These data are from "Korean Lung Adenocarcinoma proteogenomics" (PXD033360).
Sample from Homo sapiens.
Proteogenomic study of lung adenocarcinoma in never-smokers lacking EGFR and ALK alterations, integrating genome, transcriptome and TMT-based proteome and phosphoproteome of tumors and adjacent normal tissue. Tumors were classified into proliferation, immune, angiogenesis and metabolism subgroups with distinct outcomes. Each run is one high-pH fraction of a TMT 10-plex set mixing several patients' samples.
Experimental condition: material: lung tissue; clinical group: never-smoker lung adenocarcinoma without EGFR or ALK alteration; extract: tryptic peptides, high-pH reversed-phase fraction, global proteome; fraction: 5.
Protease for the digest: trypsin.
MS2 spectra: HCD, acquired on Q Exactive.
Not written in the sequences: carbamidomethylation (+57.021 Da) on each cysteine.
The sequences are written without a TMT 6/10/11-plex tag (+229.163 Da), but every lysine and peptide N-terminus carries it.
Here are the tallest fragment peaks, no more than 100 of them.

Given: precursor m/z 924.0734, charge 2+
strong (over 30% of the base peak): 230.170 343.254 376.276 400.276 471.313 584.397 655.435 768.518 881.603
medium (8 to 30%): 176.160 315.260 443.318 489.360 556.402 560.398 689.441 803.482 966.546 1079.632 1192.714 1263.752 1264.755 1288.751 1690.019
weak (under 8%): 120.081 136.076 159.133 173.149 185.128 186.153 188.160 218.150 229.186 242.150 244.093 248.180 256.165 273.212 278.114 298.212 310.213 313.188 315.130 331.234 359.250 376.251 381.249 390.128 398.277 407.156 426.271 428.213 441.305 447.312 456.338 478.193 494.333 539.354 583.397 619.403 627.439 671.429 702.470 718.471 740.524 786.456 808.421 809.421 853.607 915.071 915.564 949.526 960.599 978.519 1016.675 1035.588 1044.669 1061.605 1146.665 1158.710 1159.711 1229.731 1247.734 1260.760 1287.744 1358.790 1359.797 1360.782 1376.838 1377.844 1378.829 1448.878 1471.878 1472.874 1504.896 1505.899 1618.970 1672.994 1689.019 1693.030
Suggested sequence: LGALALIYNEALK (0.99)
Formula: C81[13C]8H149N17[15N]2O22; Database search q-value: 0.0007; Protein: Protein S100-A6 (S100A6, P06703); Taxon: Homo sapiens; Precursor neutral mass: 1846.132 Da; Residues whose order the peaks leave open: none
Assigned peaks:
y1 376.276
y2 489.360
y3 560.398
y4 689.441
y5 803.482
y6 966.546
y7 1079.632
y8 1192.714
y9 1263.752
y10 1376.838
y12 1504.896
b1 343.254
b2 400.276
b3 471.313
b4 584.397
b5 655.435
b6 768.518
b7 881.603
b8 1044.669
b9 1158.710
b10 1287.744
b11 1358.790
b12 1471.878
y1-NH3 359.250
y4-H2O 671.429
y5-NH3 786.456
y6-NH3 949.526
y10-NH3 1359.797
a1 315.260
a3 443.318
a4 556.402
a5 627.439
a6 740.524
a7 853.607
a8 1016.675
prec-H2O(2+) 915.071
prec-NH3(2+) 915.564
internal AL 185.128
internal GAL 242.150
internal NE 244.093
internal ALA 256.165
internal YN 278.114
internal LAL 298.212
internal GALA 313.188
internal NEA 315.130
internal YNE 407.156
internal NEAL 428.213
internal YNEA 478.193
immonium Y 136.076
cleaved tag 230.170
b9 iso1 1159.711
y9 iso1 1264.755
b10 iso1 1288.751
y10 iso1 1377.844
b12 iso1 1472.874
y12 iso1 1505.899